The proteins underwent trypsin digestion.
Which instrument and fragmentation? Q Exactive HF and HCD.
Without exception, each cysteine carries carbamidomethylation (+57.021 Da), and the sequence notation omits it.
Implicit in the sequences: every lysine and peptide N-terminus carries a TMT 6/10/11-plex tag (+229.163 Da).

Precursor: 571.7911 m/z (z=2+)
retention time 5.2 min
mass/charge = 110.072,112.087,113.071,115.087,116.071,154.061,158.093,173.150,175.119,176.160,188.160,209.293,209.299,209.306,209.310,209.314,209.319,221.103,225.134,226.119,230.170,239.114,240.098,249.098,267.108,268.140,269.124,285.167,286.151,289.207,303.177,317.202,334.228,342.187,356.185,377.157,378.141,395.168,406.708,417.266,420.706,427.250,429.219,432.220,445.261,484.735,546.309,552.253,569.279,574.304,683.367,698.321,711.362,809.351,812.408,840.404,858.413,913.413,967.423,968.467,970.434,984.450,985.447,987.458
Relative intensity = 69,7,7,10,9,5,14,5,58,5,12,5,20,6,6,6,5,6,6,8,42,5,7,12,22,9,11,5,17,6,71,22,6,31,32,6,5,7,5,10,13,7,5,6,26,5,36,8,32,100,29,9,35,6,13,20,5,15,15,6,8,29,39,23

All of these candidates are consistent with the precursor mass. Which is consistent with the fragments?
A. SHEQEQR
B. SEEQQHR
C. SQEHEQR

C
Per candidate, the matched b and y ions number 10 for A, 4 for B and 14 for C.

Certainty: 0.99
Fragment annotation:
  110.072 immonium H
  112.087 immonium R-NH3
  158.093 y1-NH3
  175.119 y1
  230.170 intact tag
  239.114 EH-CO internal
  249.098 EH-H2O internal
  267.108 EH internal
  285.167 y2-H2O
  286.151 y2-NH3
  289.207 a1
  303.177 y2
  317.202 b1
  356.185 b4^2
  377.157 QEH-H2O internal
  395.168 QEH internal
  417.266 a2
  420.706 b5^2
  427.250 b2-H2O
  432.220 y3
  445.261 b2
  484.735 b6^2
  546.309 a3
  552.253 y4-NH3
  569.279 y4
  574.304 b3
  683.367 a4
  698.321 y5
  711.362 b4
  809.351 y6-NH3
  812.408 a5
  840.404 b5
  968.467 b6